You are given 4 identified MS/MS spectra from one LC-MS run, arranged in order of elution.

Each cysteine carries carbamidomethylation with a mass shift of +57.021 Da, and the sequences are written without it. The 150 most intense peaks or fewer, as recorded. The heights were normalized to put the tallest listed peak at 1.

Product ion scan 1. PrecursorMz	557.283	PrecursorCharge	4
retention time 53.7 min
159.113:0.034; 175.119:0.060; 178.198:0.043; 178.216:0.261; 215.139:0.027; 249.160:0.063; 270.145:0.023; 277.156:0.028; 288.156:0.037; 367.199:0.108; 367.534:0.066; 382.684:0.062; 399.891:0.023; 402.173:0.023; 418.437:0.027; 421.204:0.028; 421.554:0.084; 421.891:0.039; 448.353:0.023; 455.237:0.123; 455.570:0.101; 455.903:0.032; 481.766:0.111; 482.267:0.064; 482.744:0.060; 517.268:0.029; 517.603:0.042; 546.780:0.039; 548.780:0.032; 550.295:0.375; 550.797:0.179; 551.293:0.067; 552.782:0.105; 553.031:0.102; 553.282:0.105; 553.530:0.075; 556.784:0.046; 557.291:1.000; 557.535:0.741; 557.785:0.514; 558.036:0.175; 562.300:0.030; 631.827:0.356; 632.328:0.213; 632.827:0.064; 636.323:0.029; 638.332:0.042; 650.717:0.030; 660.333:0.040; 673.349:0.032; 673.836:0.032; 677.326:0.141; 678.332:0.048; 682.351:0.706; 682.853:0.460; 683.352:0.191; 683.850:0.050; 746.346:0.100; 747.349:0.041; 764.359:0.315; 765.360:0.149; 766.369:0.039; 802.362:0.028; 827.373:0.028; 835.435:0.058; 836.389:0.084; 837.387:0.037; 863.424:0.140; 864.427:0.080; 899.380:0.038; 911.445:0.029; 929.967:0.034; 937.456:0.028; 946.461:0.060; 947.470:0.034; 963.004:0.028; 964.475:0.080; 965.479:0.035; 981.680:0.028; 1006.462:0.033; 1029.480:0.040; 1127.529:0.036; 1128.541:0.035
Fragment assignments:
m/z 175.119: y_1 +R
m/z 481.766: y_8++
m/z 550.295: y_9++ +H
m/z 367.199: y_9+++
m/z 631.827: y_10++ +Y
m/z 421.554: y_10+++
m/z 682.351: y_11++ +T
m/z 455.237: y_11+++
m/z 517.268: y_13+++ +SV
m/z 636.323: y_16+++ +LED
m/z 562.300: b_4
m/z 677.326: b_5 +D
m/z 764.359: b_6 +S
m/z 382.684: b_6++
m/z 863.424: b_7 +V
m/z 964.475: b_8 +T
m/z 482.744: b_8++
m/z 673.349: y_11-H2O++
m/z 673.836: y_11-NH3++
m/z 746.346: b_6-H2O
m/z 946.461: b_8-H2O
m/z 835.435: a_7
m/z 552.782: prec-H2O++++
m/z 553.031: prec-NH3++++
m/z 215.139: int. LT
m/z 270.145: int. SVT-H2O
m/z 288.156: int. SVT
m/z 367.534: y_9+++ isotope
m/z 421.891: y_10+++ isotope
m/z 455.570: y_11+++ isotope
m/z 455.903: y_11+++ 2nd isotope
m/z 482.267: y_8++ isotope
m/z 517.603: y_13+++ isotope
m/z 550.797: y_9++ isotope
m/z 551.293: y_9++ 2nd isotope
m/z 553.282: prec-NH3++++ isotope
m/z 553.530: prec-NH3++++ 2nd isotope
m/z 632.328: y_10++ isotope
m/z 632.827: y_10++ 2nd isotope
m/z 678.332: b_5 isotope
m/z 682.853: y_11++ isotope
m/z 683.352: y_11++ 2nd isotope
m/z 683.850: y_11++ 3rd isotope
m/z 747.349: b_6-H2O isotope
m/z 765.360: b_6 isotope
m/z 766.369: b_6 2nd isotope
m/z 864.427: b_7 isotope
m/z 947.470: b_8-H2O isotope
m/z 965.479: b_8 isotope
Possible identities: {"YRLEDSVTYHCSRGLTLR": 0.99}

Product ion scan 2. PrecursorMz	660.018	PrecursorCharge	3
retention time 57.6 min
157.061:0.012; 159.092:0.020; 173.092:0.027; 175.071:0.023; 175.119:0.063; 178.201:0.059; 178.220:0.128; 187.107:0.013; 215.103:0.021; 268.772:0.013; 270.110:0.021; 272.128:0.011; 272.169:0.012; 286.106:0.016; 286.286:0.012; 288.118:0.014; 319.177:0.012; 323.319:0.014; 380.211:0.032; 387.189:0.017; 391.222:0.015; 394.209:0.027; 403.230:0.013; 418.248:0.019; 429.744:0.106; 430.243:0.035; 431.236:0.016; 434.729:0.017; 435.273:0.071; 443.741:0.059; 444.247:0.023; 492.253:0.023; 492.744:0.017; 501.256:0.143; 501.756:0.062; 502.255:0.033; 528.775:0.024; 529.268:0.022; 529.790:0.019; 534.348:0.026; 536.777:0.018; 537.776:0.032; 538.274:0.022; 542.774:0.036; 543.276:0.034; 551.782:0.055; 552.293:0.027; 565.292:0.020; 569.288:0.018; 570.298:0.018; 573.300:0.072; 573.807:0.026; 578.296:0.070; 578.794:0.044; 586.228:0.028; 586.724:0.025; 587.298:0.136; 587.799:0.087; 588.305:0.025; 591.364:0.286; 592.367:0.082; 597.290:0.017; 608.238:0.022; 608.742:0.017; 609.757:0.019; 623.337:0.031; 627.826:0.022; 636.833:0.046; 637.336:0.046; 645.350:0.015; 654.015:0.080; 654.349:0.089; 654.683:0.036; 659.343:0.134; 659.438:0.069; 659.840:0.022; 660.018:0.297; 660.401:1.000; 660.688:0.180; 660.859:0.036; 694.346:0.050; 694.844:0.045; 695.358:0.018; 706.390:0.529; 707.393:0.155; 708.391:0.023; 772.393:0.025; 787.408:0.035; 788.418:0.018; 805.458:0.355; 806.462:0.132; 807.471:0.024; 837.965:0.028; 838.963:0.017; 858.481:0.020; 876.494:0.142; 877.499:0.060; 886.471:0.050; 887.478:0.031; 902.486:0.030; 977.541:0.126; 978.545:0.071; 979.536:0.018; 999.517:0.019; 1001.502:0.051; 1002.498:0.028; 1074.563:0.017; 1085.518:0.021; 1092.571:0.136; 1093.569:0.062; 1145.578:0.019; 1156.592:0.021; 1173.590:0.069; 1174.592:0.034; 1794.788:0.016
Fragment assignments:
m/z 175.119: y_1 +R
m/z 435.273: y_3 +FI
m/z 534.348: y_4 +V
m/z 591.364: y_5 +G
m/z 706.390: y_6 +D
m/z 805.458: y_7 +V
m/z 403.230: y_7++
m/z 876.494: y_8 +A
m/z 977.541: y_9 +T
m/z 1092.571: y_10 +D
m/z 837.965: y_15++
m/z 902.486: y_16++ +E
m/z 175.071: b_2 +SS
m/z 787.408: b_7
m/z 394.209: b_7++
m/z 886.471: b_8 +V
m/z 443.741: b_8++
m/z 1001.502: b_9 +D
m/z 501.256: b_9++
m/z 551.782: b_10++ +T
m/z 1173.590: b_11 +A
m/z 587.298: b_11++
m/z 636.833: b_12++ +V
m/z 694.346: b_13++ +D
m/z 772.393: b_15++ +GV
m/z 418.248: y_3-NH3
m/z 858.481: y_8-H2O
m/z 429.744: y_8-H2O++
m/z 1074.563: y_10-H2O
m/z 623.337: y_12-NH3++
m/z 157.061: b_2-H2O
m/z 286.106: b_3-H2O
m/z 492.253: b_9-H2O++
m/z 492.744: b_9-NH3++
m/z 1085.518: b_10-NH3
m/z 542.774: b_10-H2O++
m/z 578.296: b_11-H2O++
m/z 627.826: b_12-H2O++
m/z 654.015: prec-H2O+++
m/z 660.018: prec+++
m/z 173.092: int. TA
m/z 187.107: int. VD-CO
m/z 215.103: int. VD
m/z 270.110: int. DTA-H2O
m/z 288.118: int. DTA
m/z 387.189: int. AVDT
m/z 430.243: y_8-H2O++ isotope
m/z 444.247: b_8++ isotope
m/z 501.756: b_9++ isotope
m/z 502.255: b_9++ 2nd isotope
m/z 543.276: b_10-H2O++ isotope
m/z 578.794: b_11-H2O++ isotope
m/z 587.799: b_11++ isotope
m/z 588.305: b_11++ 2nd isotope
m/z 592.367: y_5 isotope
m/z 637.336: b_12++ isotope
m/z 654.349: prec-H2O+++ isotope
m/z 654.683: prec-H2O+++ 2nd isotope
m/z 694.844: b_13++ isotope
m/z 707.393: y_6 isotope
m/z 708.391: y_6 2nd isotope
m/z 788.418: b_7 isotope
m/z 806.462: y_7 isotope
m/z 807.471: y_7 2nd isotope
m/z 877.499: y_8 isotope
m/z 887.478: b_8 isotope
m/z 978.545: y_9 isotope
m/z 1002.498: b_9 isotope
m/z 1093.569: y_10 isotope
m/z 1174.592: b_11 isotope
Possible identities: {"SSEKRQAVDTAVDGVFIR": 0.99}

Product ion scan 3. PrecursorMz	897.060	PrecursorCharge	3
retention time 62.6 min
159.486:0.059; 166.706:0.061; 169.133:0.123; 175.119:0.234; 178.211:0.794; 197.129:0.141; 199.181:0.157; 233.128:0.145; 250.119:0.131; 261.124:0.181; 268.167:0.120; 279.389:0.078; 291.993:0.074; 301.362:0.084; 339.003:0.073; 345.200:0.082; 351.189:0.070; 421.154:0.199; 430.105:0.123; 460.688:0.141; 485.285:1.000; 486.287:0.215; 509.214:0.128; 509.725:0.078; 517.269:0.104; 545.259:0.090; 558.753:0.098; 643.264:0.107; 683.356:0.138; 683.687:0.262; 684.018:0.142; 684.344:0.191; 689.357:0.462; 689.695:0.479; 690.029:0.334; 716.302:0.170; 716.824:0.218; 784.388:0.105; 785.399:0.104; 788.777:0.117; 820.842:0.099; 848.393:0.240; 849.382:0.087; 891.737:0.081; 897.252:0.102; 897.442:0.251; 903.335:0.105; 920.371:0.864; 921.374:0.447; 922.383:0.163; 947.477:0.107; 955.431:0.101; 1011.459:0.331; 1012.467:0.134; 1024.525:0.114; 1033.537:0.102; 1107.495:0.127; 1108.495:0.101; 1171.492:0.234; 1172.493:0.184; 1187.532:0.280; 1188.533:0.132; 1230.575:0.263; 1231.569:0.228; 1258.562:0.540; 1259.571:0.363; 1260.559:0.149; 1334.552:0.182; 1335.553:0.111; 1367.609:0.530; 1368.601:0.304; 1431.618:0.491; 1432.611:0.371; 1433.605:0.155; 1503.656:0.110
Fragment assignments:
m/z 175.119: y_1 +R
m/z 485.285: y_4 +PNV
m/z 848.393: y_7 +TM(ox)D
m/z 1011.459: y_8 +Y
m/z 1171.492: y_9 +C
m/z 1334.552: y_10 +Y
m/z 1431.618: y_11 +P
m/z 716.302: y_11++
m/z 920.371: b_7
m/z 460.688: b_7++
m/z 509.214: b_8++ +P
m/z 558.753: b_9++ +V
m/z 1187.532: b_10 +A
m/z 1258.562: b_11 +A
m/z 1107.495: y_9-CH4SO
m/z 1367.609: y_11-CH4SO
m/z 903.335: b_7-NH3
m/z 250.119: a_2
m/z 1230.575: a_11
m/z 169.133: int. PV-CO
m/z 197.129: int. PV
m/z 233.128: int. PY-CO
m/z 261.124: int. PY
m/z 268.167: int. PVA
m/z 421.154: int. PYC
m/z 486.287: y_4 isotope
m/z 921.374: b_7 isotope
m/z 922.383: b_7 2nd isotope
m/z 1012.467: y_8 isotope
m/z 1108.495: y_9-CH4SO isotope
m/z 1172.493: y_9 isotope
m/z 1188.533: b_10 isotope
m/z 1231.569: a_11 isotope
m/z 1259.571: b_11 isotope
m/z 1335.553: y_10 isotope
m/z 1368.601: y_11-CH4SO isotope
m/z 1432.611: y_11 isotope
m/z 1433.605: y_11 2nd isotope
Possible identities: {"NYCRNPDPVAAPYCYTM(ox)DPNVR": 0.99}

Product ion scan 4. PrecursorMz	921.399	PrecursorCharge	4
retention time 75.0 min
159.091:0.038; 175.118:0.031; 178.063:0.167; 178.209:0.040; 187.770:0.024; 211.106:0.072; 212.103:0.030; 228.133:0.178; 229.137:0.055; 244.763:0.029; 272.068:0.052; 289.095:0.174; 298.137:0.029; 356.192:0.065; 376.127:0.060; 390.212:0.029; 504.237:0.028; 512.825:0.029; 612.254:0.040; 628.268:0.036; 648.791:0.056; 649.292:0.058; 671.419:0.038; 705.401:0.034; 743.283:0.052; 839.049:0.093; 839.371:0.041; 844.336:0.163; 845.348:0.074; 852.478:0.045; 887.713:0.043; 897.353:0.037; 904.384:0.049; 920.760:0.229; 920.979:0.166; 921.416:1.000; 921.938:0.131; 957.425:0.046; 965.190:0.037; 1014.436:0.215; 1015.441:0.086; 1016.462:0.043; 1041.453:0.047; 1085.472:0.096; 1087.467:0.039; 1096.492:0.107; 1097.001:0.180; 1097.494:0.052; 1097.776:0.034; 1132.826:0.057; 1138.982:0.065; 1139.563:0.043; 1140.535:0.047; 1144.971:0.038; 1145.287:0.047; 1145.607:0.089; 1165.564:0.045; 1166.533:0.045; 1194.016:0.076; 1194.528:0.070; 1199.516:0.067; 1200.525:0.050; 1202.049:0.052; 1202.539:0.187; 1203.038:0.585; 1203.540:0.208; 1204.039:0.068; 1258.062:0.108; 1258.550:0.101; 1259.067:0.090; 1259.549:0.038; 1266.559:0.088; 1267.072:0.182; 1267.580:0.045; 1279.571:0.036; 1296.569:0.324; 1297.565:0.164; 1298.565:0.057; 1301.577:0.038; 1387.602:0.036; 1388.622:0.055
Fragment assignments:
m/z 175.118: y_1 +R
m/z 612.254: y_4 +NYC
m/z 743.283: y_5 +M
m/z 844.336: y_6 +T
m/z 957.425: y_7 +L
m/z 1014.436: y_8 +G
m/z 1085.472: y_9 +A
m/z 1199.516: y_10 +N
m/z 1296.569: y_11 +P
m/z 648.791: y_11++
m/z 1301.577: y_21++
m/z 289.095: b_2 +CQ
m/z 376.127: b_3 +S
m/z 1194.016: b_19++
m/z 1279.571: y_11-NH3
m/z 272.068: b_2-NH3
m/z 356.192: int. NAGL
m/z 159.091: imm. W
m/z 649.292: y_11++ isotope
m/z 1015.441: y_8 isotope
m/z 1194.528: b_19++ isotope
m/z 1200.525: y_10 isotope
m/z 1297.565: y_11 isotope
m/z 1298.565: y_11 2nd isotope
Possible identities: {"CQSWSSM(ox)TPHWHEKTPENFPNAGLTMNYCR": 0.90}

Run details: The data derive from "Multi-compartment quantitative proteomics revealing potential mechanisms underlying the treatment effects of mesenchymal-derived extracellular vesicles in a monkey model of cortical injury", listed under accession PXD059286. Sample source (organism): Macaca mulatta. The proteins underwent trypsin digestion. MS2 spectra: HCD, acquired on Orbitrap Fusion Lumos.